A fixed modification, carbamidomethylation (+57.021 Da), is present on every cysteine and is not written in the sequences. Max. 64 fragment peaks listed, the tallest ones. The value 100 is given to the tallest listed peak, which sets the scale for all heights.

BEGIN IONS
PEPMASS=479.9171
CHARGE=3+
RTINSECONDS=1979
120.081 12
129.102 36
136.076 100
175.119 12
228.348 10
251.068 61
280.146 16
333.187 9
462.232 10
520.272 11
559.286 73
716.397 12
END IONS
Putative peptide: DYKIPVYPESAR
Posterior probability: 99%
Modifications: none
Elemental formula: C66H100N16O20
Theoretical neutral mass: 1436.7300 Da
Mass error: -0.4 ppm
Share of listed intensity explained: 67%
Neutral mass: 1436.729 Da
Residues the ladder does not order: D1-I4, P5-V6, S10-A11
Explained peaks: immonium Y = 136.076, y1 = 175.119, y5++ = 280.146, y3 = 333.187, y4 = 462.232, b4 = 520.272, y5 = 559.286, b6 = 716.397

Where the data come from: Sample: Caulobacter vibrioides. Sample conditions: strain: NA1000 derivative; material: cells; extract: anti-FLAG co-immunoprecipitation after formaldehyde crosslinking. Proteins were subjected to digestion with trypsin. The spectra come from Q Exactive Plus, and fragmentation was by HCD.